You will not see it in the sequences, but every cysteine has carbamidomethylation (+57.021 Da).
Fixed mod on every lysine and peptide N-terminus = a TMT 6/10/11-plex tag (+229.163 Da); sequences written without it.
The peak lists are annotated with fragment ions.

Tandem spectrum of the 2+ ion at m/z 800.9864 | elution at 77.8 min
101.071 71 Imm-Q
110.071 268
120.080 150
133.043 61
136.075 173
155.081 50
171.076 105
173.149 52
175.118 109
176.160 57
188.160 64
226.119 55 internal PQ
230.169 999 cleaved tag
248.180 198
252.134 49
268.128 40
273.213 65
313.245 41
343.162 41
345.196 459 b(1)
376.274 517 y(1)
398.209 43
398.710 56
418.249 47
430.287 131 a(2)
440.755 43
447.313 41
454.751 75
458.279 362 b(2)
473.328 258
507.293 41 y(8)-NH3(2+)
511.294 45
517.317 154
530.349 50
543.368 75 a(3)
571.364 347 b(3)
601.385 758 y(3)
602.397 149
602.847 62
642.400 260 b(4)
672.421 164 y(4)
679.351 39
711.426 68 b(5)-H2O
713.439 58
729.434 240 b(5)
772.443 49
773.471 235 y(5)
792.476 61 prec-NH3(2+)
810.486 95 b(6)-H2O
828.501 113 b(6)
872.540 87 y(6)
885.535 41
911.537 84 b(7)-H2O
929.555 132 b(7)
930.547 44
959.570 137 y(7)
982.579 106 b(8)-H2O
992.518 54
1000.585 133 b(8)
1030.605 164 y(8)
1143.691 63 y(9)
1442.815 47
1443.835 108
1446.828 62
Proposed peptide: DLLASVTAPQK
Confidence: 0.99
Could also be: none
Modifications: only the fixed ones
Theoretical neutral mass: 1599.9602 Da
Error: -1.2 ppm
Bond coverage: 9 of 10
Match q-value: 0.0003
Species: Bos taurus
Stretches of unproven order: P9-Q10

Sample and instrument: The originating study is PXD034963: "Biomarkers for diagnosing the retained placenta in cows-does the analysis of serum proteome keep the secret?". The origin of the sample is Bos taurus. Sample conditions: material: serum; time: 12-24 h after calving; mixed groups: retained placenta and physiologic puerperium samples plus pooled internal standard. The proteins had been digested by trypsin. Tandem mass spectra were obtained on Q Exactive.